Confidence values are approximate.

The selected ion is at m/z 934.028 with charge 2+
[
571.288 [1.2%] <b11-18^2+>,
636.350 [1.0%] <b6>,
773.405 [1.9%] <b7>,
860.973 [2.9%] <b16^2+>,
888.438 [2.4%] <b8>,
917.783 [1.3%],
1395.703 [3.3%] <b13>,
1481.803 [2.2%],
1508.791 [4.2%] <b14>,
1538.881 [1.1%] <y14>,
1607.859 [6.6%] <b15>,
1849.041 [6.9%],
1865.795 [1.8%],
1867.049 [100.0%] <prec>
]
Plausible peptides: {"LSQHGIHDGLTVHLVIK": "very high, 99%"}
Modifications: none; Elemental formula: C84H139N25O23; Backbone bonds with an ion: 8 of 16; Species: Mus musculus; Measured neutral mass: 1866.041 Da

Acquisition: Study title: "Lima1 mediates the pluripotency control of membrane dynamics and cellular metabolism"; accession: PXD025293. The sample was sourced from Mus musculus. The study examines the role of Lima1 in mouse embryos and pluripotent stem cells, including its control by the naive pluripotency circuit and its function in membrane blebbing and mitochondrial energetics. This proteomics dataset identifies potential Lima1 interactors by proximity-dependent biotinylation followed by enrichment of biotinylated peptides. Recorded for this sample: treatment: proximity-dependent biotinylation of Lima1 interactors; extract: anti-biotin antibody enrichment of biotinylated peptides. The proteins underwent trypsin digestion. Mass spectrometer used: timsTOF Pro. The peak lists were processed by MaxQuant, which moves fragments of known charge to their 1+ m/z.